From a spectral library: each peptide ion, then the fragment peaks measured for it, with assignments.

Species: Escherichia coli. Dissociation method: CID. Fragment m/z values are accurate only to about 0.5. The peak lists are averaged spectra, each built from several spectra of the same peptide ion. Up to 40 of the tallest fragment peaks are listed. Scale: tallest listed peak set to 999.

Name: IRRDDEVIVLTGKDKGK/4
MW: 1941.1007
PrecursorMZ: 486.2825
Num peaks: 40
235.30 40
271.30 153 b4²⁺
280.40 23
307.90 25
328.80 465 b5²⁺
358.40 59
393.50 60
429.30 23 y4-H2O
437.90 22
442.60 42
470.90 72
473.00 36
475.30 22
477.50 999
499.50 106 b8²⁺ or b13³⁺
531.80 46
537.60 114 b14³⁺
548.90 346 b9²⁺
550.10 27
579.70 27
580.50 109 b15³⁺
593.40 54
599.60 119 b16³⁺
605.20 468 b10²⁺
605.90 218
614.20 55
615.30 28
632.20 25
634.00 56
635.00 117 y12-H2O²⁺
644.10 49 y12²⁺
647.20 43
655.70 27
656.60 28
684.30 45
685.30 24
692.50 40
701.50 51 y13²⁺
715.20 41
806.20 22
Confidence: 0.99

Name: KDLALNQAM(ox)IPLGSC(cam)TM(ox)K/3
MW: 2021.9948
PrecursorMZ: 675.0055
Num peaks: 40
455.40 658 y8²⁺
456.70 55
492.60 87
501.30 127 b9²⁺
502.10 70
511.90 98 y9²⁺
541.30 129 b5
544.00 142
544.30 82
549.10 141
557.90 407 b10²⁺
558.80 58
574.20 65
606.40 83 b11²⁺
620.70 93 y11²⁺
635.40 60
638.50 88
640.40 67
642.50 76
643.50 55
654.30 237 b12-NH3²⁺ or b12-H2O²⁺
655.30 93
656.80 61
657.40 131
662.80 256 b12²⁺
663.60 99
665.70 96
699.30 272 y6
700.40 74 y6 isotope
742.00 103 y13²⁺
798.30 56 y14²⁺
812.40 77 y7
909.40 999 y8
910.40 337 y8 isotope
911.30 115
913.10 71
959.50 72
1001.50 129 b9
1114.40 291
1115.40 160
Confidence: 0.99

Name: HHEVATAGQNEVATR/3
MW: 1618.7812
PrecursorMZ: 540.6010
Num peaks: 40
175.30 154
271.20 107
276.30 119 y2
329.10 114
347.20 443 y3
365.00 347
373.80 214 b7²⁺
402.20 243 b8²⁺
402.70 130
411.10 128
429.10 161
437.80 136 y8²⁺
446.30 512 y4
447.30 114 y4 isotope
457.20 150 b9-H2O²⁺
464.70 116
466.20 400 b9²⁺
473.40 126 y9²⁺
476.20 200
477.20 188
503.20 143 b4
505.20 118
509.40 212
514.70 221
574.10 177
575.30 348 y5
579.00 166 b11-H2O²⁺
587.90 999 b11²⁺
588.90 156
628.50 164 b12-H2O²⁺
637.50 611 b12²⁺
657.40 157 b6-H2O
672.60 369
673.50 283
675.40 168 b6
689.30 473 y6
690.30 176 y6 isotope
723.60 219 b14²⁺
746.40 233 b7
874.50 181 y8
Confidence: 0.99